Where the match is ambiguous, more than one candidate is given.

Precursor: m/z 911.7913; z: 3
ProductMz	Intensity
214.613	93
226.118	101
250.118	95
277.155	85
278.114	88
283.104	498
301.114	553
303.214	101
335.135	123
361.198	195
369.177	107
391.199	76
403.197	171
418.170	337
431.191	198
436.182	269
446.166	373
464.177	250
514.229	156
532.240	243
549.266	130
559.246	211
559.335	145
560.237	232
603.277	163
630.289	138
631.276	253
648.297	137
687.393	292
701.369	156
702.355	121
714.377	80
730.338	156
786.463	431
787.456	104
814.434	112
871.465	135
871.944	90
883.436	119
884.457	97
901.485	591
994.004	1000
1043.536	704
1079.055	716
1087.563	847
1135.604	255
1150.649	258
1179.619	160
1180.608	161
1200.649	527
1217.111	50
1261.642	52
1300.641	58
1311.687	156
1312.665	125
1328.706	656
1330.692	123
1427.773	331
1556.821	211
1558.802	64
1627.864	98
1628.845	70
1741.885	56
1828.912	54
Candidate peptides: {"EGNYLAVGTSNAEVQLWDVQQQKR": "99%"}
PTMs: none
Molecular formula: C118H185N35O40
Calculated mass: 2732.3518 Da
Precursor mass error: +0.1 ppm
Explained intensity: 75%
Backbone bonds with an ion: 18 of 23
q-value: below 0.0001
Protein match: Cell division cycle protein 20 homolog (Cdc20, Q9JJ66)
Protein positions: 237-260
Observed mass: 2732.352 Da
Order taken from the database: E1-N3, G8-T9, K23-R24
Marked peaks:
internal-NY-CO: 250.118
internal-YL: 277.155
internal-NY: 278.114
b3-H2O+: 283.104
b3+: 301.114
y2+: 303.214
internal-GNY: 335.135
internal-NYL: 391.199
a4+: 436.182
b4-H2O+: 446.166
b4+: 464.177
b5-H2O+: 559.246
y4+: 559.335
b5-NH3+: 560.237
b6-H2O+: 630.289
b6-NH3+: 631.276
b6+: 648.297
y5+: 687.393
b7-NH3+: 730.338
y6+: 786.463
y13++: 814.434
y14++: 871.465
y7-NH3+: 884.457
y7+: 901.485
y17++: 994.004
y18++: 1043.536
y19++: 1079.055
y8+: 1087.563
y20++: 1135.604
y9+: 1200.649
y10-NH3+: 1311.687
y10+: 1328.706
y11+: 1427.773
y12+: 1556.821
y13+: 1627.864
y14+: 1741.885
y15+: 1828.912

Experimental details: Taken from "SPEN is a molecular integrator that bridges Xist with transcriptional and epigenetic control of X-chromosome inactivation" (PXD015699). The biological source of the sample is Mus musculus. Sample conditions: material: nuclear extract; extract: GFP-trap immunoprecipitate. Proteins were subjected to digestion with trypsin. Tandem mass spectra were obtained on Q Exactive HF-X by means of HCD fragmentation.